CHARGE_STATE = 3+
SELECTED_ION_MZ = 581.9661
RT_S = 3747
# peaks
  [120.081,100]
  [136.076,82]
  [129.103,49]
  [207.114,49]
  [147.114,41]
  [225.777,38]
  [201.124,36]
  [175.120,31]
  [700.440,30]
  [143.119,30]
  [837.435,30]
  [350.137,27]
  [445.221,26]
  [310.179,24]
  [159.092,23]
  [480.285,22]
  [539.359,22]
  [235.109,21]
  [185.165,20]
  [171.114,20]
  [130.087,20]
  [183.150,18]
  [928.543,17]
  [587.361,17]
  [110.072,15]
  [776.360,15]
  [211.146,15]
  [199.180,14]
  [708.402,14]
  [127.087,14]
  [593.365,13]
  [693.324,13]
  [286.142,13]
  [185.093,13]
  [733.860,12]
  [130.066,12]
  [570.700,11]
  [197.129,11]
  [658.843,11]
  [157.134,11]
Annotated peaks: 147.11 -> y1 +K; 310.18 -> y2 +Y; 480.29 -> y4 +GL; 593.37 -> y5 +L; 708.40 -> y6 +D; 837.44 -> y7 +E; 197.13 -> b2 +VP; 693.32 -> b6; 129.10 -> y1-H2O; 130.09 -> y1-NH3; 776.36 -> b7-H2O; 286.14 -> int(DLG); 350.14 -> int(YGE); 120.08 -> imm F; 136.08 -> imm Y
Rank 1: VPFYGETLEDLGLYK
Certainty: confident
Modified residues: none
Elemental formula: C83H122N16O25
Error: -0.1 ppm
Matched intensity: 47%
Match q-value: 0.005
Neutral mass: 1742.876 Da
Order taken from the database: V1-P2, F3-E6, T7-L8, G12-L13

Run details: The protein sample was treated with trypsin for digestion. Fragmentation = HCD.